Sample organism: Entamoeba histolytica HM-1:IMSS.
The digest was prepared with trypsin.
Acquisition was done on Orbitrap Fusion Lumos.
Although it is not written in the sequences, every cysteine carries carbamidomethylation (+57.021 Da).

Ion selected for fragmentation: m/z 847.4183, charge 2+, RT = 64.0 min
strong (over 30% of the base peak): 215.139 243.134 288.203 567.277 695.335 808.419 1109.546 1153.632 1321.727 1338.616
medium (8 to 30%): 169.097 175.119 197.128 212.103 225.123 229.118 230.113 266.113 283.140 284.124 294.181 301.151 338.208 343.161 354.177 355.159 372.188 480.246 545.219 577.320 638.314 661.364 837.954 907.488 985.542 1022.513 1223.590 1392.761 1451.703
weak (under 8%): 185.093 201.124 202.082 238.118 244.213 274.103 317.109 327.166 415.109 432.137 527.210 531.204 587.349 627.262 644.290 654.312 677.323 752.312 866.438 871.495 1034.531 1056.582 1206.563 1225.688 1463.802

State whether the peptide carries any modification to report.
Nope.

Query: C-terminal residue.
K = lysine.

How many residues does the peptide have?
16 residues.

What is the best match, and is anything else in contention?
EILDNSDVIGASGEFK (firm, 99%)

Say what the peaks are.
201.124 int LD-CO
202.082 int NS
215.139 a2
225.123 b2-H2O
229.118 int LD
243.134 b2
274.103 int SGE
294.181 y2
317.109 int DNS
338.208 b3-H2O
343.161 int LDN
432.137 int DNSD
480.246 y4
567.277 y5
638.314 y6
654.312 b6-H2O
677.323 y7-H2O
695.335 y7
808.419 y8
907.488 y9
1022.513 y10
1109.546 y11
1206.563 y12-NH3
1223.590 y12
1338.616 y13
1451.703 y14
Further peaks fit a co-eluting peptide: QTAAPAPANGNLLADIR [z=2] - y1 175.119, b2 230.113, y2 288.203, b3 301.151, b4 372.188, y5 587.349, y8 871.495, y9 985.542, y10 1056.582, y11 1153.632, y13 1321.727, y14 1392.761, y15 1463.802